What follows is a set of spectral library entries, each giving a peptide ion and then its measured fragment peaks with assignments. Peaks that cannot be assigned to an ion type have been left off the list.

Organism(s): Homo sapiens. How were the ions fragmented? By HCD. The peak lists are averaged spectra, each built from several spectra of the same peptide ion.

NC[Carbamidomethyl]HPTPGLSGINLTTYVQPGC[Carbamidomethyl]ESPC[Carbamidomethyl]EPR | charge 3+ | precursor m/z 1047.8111
110.071	6	immonium H
133.043	12	immonium C(cam)
136.075	16	immonium Y
175.118	8	y1
185.092	6	int(SP)
200.139	5	int(IN-CO)
228.134	12	int(IN)
237.123	5	int(TY-CO)
265.118	6	int(TY)
272.172	40	y2
315.112	6	int(PGC[Carbamidomethyl])
412.140	11	b3
594.743	24	y10 2+
610.241	12	b5
624.794	13	b12 2+
649.767	9	y11-H2O 2+
658.299	26	y5
681.336	18	b13 2+
745.330	24	y6
773.378	9	b15-H2O 2+
773.879	10	b15-H2O 2+ isotope
874.372	8	y7
877.399	8	b8
1021.453	10	b10
1034.404	4	y8
1091.426	12	y9
1134.536	10	b11
1188.478	100	y10
1248.579	7	b12
1299.515	11	y11-NH3
1316.537	18	y11
1361.662	4	b13
1415.605	9	y12
Confidence: high, 99%

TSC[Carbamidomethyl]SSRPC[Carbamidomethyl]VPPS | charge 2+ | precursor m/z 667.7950
133.043	5	immonium C(cam)
161.092	3	a2
189.087	3	b2
195.113	3	int(PP)
203.103	25	y2
258.091	1	int(PC[Carbamidomethyl])
282.145	3	y3-H2O
300.155	100	y3
331.107	1	b3-H2O
468.687	2	b8 2+
518.221	3	b9 2+
566.747	3	b10 2+
679.283	6	b6
812.409	1	y7
899.441	3	y8
908.373	1	a8
936.367	6	b8
986.473	6	y9
1007.440	50	a9
1017.424	1	b9-H2O
1035.435	42	b9
1146.503	4	y10
Confidence: high, 99%

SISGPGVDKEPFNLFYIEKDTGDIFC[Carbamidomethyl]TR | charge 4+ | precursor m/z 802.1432
583.268	54	y4
606.789	29	y10 2+
696.351	47	y5
727.847	26	y12 2+
728.356	38	y12 2+ isotope
809.385	58	y13 2+
868.396	31	y7
882.916	74	y14 2+
954.458	16	y24 3+
954.799	44	y24 3+ isotope
969.445	35	y8
970.461	22	y8 isotope
996.486	20	y16 2+
1002.488	60	y26 3+
1084.474	100	y9
1118.546	41	y18 2+
1212.568	36	y10
1341.610	43	y11
1454.680	14	y12
Confidence: high, 99%

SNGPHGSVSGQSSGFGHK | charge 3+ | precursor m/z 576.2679
120.081	15	immonium F
129.102	24	y1-H2O
130.086	12	y1-NH3
145.061	38	int(GS)
147.113	22	y1
157.061	21	int(SS-H2O)
175.071	13	int(SS)
186.087	29	int(GQ)
195.087	18	int(HG)
202.082	27	b2
266.161	15	y2-H2O
273.120	13	int(SGQ)
284.171	24	y2
316.661	15	y6 2+
341.194	24	y3
360.175	11	y7 2+
415.696	14	y8-NH3 2+
488.262	16	y4
545.286	45	y5
546.282	13	y5 isotope
632.315	65	y6
637.273	26	b7
701.333	16	y7-H2O
708.344	17	a8
718.328	32	b8-H2O
719.345	100	y7
736.338	42	b8
805.359	15	b9-H2O
823.369	22	b9
830.376	12	y8-NH3
862.382	13	b10-H2O
880.391	27	b10
Confidence: high, 99%

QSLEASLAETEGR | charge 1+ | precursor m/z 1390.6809
175.119	3	y1
232.140	12	y2
361.183	1	y3
462.230	10	y4
591.274	1	y5
598.283	1	b6-H2O
599.269	1	b6-NH3
662.310	2	y6
711.367	1	b7-H2O
775.394	2	y7
782.404	1	b8-H2O
783.391	1	b8-NH3
862.425	2	y8
911.448	1	b9-H2O
933.462	14	y9
1141.538	1	b11-H2O
1175.590	1	y11
1372.671	61	parent-H2O
1373.656	100	parent-NH3
Confidence: high, 99%